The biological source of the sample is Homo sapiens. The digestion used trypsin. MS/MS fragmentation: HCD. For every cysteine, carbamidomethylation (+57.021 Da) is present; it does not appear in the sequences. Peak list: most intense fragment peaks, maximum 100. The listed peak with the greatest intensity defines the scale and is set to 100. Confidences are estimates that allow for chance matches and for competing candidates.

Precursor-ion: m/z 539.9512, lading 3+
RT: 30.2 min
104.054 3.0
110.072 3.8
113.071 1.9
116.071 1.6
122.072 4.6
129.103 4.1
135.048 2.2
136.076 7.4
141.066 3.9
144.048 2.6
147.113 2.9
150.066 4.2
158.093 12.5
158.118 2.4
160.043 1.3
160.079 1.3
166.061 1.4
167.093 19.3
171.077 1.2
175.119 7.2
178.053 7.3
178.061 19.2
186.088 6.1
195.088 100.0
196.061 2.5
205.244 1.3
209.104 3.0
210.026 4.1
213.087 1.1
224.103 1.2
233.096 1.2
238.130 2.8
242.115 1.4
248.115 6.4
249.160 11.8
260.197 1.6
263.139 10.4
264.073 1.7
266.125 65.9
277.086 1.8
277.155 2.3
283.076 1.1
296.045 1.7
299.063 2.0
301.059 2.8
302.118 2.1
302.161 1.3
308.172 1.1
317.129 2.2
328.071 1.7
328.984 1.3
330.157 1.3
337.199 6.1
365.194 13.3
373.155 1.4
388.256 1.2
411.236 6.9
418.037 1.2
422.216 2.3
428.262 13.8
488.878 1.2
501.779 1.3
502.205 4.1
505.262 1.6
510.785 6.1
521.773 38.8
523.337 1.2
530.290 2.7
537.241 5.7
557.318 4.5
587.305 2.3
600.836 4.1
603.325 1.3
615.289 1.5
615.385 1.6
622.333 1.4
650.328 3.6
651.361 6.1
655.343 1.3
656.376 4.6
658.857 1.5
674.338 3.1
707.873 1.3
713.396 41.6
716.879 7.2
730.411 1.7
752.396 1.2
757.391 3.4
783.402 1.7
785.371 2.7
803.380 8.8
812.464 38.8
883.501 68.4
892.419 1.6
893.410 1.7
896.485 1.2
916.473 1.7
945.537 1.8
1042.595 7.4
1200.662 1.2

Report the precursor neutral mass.
Evaluating 3 × (m/z − 1.00728) gives 1616.832 Da.

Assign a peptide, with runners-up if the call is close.
NAMTSAPSKDQVQLK
Confidence: very likely

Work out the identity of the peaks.
104.054 is M immonium, 129.103 is y1-H2O, 147.113 is y1, 158.093 is a2, 186.088 is b2, 260.197 is y2, 317.129 is b3, 388.256 is y3, 557.318 is y10++, 600.836 is y11++, 615.385 is y5, 651.361 is y12++, 707.873 is y13-H2O++, 716.879 is y13++, 730.411 is y6, 752.396 is y14++, 945.537 is y8, 1042.595 is y9, 1200.662 is y11

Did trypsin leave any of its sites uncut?
1, after K9.

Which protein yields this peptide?
Protein strawberry notch homolog 1 (SBNO1, A3KN83), residues 141 to 155.

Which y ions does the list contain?
y1, y2, y3, y5, y6, y8, y9, y10, y11, y12, y13 and y14.